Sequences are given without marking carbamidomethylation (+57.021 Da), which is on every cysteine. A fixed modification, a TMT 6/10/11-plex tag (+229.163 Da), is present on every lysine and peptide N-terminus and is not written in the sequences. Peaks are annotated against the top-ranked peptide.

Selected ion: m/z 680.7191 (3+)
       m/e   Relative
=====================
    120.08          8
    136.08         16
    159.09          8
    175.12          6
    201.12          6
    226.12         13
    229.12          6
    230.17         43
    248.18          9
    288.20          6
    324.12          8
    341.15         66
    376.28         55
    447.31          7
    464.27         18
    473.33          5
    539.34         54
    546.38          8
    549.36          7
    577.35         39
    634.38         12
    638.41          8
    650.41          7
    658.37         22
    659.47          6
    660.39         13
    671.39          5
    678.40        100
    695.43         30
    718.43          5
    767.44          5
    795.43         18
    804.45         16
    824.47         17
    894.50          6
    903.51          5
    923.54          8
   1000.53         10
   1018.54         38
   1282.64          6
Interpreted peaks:
120.08,imm(F)
136.08,imm(Y)
201.12,internal VE-CO
226.12,internal PQ
229.12,internal VE
230.17,cleaved tag
341.15,internal PQD
376.28,y1
464.27,b2
539.34,y2
549.36,a3
577.35,b3
638.41,y3
650.41,a4
660.39,b4-H2O
678.40,b4
695.43,y4
824.47,y5
903.51,b6
923.54,y6
1000.53,b7-H2O
1018.54,b7
Rank 1: SFLTPQDVVEGVYK, probability 0.99
Modifications: only the fixed ones; Elemental formula: C89[13C]8H152N18[15N]2O27; Calculated monoisotopic mass: 2039.1345 Da; Precursor mass error: +0.5 ppm; Matched intensity: 78%; Bonds covered: 11 of 13; Observed mass: 2039.135 Da; Residues the ladder does not order: S1-F2, P5-Q6

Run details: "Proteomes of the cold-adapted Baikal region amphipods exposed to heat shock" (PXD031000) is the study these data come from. The digestion used trypsin. Tandem mass spectra were obtained on Q Exactive. Fragment m/z values are singly charged equivalents where a charge could be assigned, and as recorded otherwise.